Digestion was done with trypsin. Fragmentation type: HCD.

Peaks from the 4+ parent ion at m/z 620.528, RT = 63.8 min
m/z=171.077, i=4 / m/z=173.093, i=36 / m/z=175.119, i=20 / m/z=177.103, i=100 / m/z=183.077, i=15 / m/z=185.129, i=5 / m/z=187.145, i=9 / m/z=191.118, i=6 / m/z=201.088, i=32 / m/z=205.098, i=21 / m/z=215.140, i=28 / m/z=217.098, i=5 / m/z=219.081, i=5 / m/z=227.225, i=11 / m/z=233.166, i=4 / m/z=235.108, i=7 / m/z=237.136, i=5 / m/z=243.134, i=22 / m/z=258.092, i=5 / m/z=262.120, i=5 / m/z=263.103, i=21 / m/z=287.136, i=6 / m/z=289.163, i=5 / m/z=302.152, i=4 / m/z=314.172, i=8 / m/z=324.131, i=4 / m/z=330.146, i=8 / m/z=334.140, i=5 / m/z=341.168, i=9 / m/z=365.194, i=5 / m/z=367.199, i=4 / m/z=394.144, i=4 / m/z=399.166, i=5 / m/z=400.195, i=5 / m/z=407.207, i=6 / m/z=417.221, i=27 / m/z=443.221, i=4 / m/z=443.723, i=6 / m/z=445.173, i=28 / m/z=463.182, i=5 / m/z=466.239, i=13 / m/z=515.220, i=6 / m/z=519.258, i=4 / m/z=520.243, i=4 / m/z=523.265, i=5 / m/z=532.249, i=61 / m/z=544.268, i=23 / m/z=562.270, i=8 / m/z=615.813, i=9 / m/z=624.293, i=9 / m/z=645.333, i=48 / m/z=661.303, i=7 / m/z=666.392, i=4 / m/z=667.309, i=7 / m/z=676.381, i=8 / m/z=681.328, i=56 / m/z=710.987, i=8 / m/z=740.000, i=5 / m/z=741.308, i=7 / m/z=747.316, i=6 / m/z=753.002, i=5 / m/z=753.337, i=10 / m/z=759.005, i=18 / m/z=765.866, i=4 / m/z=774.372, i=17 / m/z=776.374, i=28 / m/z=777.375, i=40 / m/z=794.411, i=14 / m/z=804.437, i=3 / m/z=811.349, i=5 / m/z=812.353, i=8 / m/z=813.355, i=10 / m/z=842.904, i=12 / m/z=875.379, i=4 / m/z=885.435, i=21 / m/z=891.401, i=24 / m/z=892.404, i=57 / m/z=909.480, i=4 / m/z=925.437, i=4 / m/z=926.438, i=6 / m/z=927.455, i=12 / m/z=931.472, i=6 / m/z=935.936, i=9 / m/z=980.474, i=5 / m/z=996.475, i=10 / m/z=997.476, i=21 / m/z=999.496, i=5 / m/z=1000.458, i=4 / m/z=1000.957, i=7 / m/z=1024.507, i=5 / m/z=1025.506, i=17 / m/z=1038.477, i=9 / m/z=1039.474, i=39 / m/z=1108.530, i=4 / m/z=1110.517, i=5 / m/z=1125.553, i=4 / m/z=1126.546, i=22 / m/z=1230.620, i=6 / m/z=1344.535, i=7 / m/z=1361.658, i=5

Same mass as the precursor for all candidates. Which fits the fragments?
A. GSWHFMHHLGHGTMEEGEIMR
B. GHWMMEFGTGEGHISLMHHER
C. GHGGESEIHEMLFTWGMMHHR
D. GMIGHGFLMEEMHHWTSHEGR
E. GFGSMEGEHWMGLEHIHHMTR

E

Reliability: high, 99%
What each peak is:
175.119,y1
177.103,a2
205.098,b2
262.120,b3
302.152,MGL internal
324.131,GEH internal
341.168,y5++
407.207,y3
466.239,y7++
544.268,y4
562.270,y13+++
615.813,y10++
624.293,y15+++
667.309,y16+++
681.328,y5
710.987,y17+++
740.000,y18+++
759.005,y19+++
765.866,y12-NH3++
774.372,y12++
794.411,y6
842.904,y13++
931.472,y7
935.936,y15++
1000.458,y16++
1000.957,y16++ 13C
1230.620,y10
1361.658,y11